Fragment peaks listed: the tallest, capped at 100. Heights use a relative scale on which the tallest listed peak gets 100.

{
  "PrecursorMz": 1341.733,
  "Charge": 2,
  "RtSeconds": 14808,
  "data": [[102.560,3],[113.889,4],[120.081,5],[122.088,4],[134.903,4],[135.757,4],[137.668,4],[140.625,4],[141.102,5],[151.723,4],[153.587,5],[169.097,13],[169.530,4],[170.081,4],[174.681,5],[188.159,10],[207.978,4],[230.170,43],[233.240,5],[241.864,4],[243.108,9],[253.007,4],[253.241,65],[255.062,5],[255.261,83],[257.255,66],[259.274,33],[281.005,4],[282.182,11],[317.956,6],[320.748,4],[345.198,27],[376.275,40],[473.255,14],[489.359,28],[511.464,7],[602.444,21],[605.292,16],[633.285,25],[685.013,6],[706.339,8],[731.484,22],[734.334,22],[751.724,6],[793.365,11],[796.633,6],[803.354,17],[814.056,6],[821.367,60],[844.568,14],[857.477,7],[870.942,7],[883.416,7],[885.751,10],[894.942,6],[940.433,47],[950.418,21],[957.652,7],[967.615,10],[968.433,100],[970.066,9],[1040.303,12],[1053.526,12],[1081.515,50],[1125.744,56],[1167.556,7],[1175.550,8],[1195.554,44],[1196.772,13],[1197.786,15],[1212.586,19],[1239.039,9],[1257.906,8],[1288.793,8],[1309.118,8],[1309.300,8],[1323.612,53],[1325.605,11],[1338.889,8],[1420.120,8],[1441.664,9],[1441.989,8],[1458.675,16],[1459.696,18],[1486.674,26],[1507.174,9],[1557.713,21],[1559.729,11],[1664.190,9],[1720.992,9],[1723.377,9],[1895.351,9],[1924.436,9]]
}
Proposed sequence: [+229.1629]-DQC[+57.0215]TSFINQYAPAILELLK[+229.1629] - 99%
Modified residues: a TMT 6/10/11-plex tag on the N-terminus, carbamidomethylation on C3 and a TMT 6/10/11-plex tag on K19
Chemical formula: C116[13C]8H198N26[15N]2O35S
Monoisotopic mass: 2681.4504 Da
Matched intensity: 58%
Backbone bonds with an ion: 17 of 18
From protein: Saposin (MGAL_10B011361, A0A8B6D0W8)
Taxon: Mytilus galloprovincialis
Observed mass: 2681.451 Da
Peak labels: F immonium 120.081 | internal AP-CO 141.102 | internal AP 169.097 | cleaved tag 230.170 | internal NQ 243.108 | internal PAI 282.182 | b1 345.198 | y1 376.275 | b2 473.255 | y2 489.359 | y3 602.444 | a3 605.292 | b3 633.285 | a4 706.339 | y4 731.484 | b4 734.334 | a5 793.365 | b5-H2O 803.354 | b5 821.367 | y5 844.568 | a6 940.433 | b6-H2O 950.418 | y6 957.652 | b6 968.433 | a7 1053.526 | b7 1081.515 | y8 1125.744 | a8 1167.556 | b8 1195.554 | y9 1196.772 | y9 iso1 1197.786 | b9 1323.612 | b10 1486.674 | b11 1557.713

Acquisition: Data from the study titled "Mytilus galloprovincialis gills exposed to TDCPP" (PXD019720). The sample material stems from Mytilus galloprovincialis. Sample conditions: run type: fraction series; material: gills; mixed conditions: control, solvent control (acetone) and TDCPP 10 µg/L at 7 and 28 days; extract: high pH reversed-phase peptide fraction; fraction: fraction 7. Protease: trypsin. Mass spectrometer: LTQ Orbitrap Elite.